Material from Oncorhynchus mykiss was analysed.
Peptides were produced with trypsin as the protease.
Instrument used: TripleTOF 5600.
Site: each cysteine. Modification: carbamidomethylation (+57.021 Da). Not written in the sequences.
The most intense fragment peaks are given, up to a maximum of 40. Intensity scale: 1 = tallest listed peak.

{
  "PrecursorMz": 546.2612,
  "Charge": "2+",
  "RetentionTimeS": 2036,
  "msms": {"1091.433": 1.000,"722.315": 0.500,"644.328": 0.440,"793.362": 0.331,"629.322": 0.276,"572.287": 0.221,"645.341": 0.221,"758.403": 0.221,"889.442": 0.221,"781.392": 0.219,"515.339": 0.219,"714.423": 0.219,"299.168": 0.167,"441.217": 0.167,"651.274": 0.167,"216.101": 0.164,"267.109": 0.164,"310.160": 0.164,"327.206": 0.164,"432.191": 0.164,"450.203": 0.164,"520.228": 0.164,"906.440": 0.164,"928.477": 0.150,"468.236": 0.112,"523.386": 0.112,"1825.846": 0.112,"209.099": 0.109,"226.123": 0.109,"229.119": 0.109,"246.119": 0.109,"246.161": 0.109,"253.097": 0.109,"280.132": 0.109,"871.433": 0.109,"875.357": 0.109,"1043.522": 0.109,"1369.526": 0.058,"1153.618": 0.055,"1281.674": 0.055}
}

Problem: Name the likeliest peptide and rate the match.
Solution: ANLAAMESER
Chance of being right: 99%
Also possible: none

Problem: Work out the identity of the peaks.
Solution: b3 at 299.168, y4 at 520.228, b6 at 572.287, y5 at 651.274, y6 at 722.315, y7 at 793.362, y8 at 906.440

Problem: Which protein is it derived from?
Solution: Medium-chain acyl-CoA ligase ACSF2, mitochondrial (A0A8C7NT00), residues 336 to 345 (shared; other genes: 10).

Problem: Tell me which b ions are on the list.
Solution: b3 and b6.